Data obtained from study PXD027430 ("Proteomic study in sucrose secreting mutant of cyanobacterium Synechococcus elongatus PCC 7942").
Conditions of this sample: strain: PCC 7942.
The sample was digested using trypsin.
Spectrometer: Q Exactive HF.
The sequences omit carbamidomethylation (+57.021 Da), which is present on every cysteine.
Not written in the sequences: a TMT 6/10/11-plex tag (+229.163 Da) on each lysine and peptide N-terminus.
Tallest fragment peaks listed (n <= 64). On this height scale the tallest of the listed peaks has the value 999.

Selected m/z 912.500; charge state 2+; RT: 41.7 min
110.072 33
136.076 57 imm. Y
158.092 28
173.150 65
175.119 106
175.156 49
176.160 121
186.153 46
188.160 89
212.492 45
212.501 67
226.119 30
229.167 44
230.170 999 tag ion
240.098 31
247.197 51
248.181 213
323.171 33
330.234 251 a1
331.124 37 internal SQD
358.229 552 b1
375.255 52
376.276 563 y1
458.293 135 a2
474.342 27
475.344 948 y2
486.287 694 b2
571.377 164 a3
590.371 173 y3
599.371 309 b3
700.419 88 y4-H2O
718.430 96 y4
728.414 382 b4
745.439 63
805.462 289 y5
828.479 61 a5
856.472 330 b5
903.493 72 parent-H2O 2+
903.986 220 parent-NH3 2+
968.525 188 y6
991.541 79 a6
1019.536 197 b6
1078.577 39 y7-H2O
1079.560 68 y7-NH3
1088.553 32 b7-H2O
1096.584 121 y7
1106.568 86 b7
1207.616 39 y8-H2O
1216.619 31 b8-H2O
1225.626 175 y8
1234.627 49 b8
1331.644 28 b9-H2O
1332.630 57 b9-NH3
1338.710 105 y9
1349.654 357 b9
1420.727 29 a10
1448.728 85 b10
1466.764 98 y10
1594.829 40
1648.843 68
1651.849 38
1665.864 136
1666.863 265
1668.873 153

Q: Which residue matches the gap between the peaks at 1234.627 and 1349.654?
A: Gap: 115.027 | Match: aspartate (D) | Residue mass: 115.027

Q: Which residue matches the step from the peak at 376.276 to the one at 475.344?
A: The gap equals 99.068 and corresponds to valine (V), which has a residue mass of 99.068.

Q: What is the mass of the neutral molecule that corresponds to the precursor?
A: Subtract 1.00728 from the m/z and multiply the result by 2: 1822.985 Da.

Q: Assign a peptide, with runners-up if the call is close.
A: QQIEQYSQDVK (almost certain)

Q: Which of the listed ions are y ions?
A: y1, y2, y3, y4, y5, y6, y7, y8, y9 and y10.

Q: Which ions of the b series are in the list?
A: b1, b2, b3, b4, b5, b6, b7, b8, b9 and b10.